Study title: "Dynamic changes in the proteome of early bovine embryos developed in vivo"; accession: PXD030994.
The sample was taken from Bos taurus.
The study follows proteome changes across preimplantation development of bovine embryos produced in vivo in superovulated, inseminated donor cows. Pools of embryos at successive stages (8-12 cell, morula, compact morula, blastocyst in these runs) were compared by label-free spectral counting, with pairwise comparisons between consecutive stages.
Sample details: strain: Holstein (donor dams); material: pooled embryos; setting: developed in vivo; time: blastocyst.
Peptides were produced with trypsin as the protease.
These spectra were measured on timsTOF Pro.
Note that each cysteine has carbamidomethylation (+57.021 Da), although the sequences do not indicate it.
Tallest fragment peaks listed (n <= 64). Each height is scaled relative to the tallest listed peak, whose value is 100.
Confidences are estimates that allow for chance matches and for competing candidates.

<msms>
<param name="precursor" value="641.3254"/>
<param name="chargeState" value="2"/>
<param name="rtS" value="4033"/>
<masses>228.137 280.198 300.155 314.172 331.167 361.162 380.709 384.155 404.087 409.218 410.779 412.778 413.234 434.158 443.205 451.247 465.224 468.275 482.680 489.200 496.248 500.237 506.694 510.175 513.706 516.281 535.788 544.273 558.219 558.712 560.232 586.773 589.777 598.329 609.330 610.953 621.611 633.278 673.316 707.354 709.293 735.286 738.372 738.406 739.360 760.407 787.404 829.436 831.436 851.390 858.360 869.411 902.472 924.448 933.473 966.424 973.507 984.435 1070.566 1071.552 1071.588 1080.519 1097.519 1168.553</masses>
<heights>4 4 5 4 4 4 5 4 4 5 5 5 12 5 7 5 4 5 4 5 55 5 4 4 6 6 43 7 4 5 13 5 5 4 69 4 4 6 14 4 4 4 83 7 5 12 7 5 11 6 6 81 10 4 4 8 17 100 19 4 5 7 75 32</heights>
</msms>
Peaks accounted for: 409.218: y3 +AYR | 496.248: y4 +S | 609.330: y5 +I | 738.372: y6 +E | 869.411: y7 +M | 984.435: y8 +D | 1097.519: y9 +L | 1168.553: y10 +A | 413.234: b4 | 544.273: b5 +M | 673.316: b6 +E | 966.424: y8-18 | 280.198: b3-18 | 516.281: a5 | 300.155: internal-ALD | 489.200: internal-LDME
Best hit: LALDMEISAYR (high, 99%)
Elemental formula: C56H92N14O18S | Monoisotopic mass: 1280.6435 Da | Precursor mass error: -5.6 ppm | Share of listed intensity explained: 64% | Backbone bonds with an ion: 8 of 10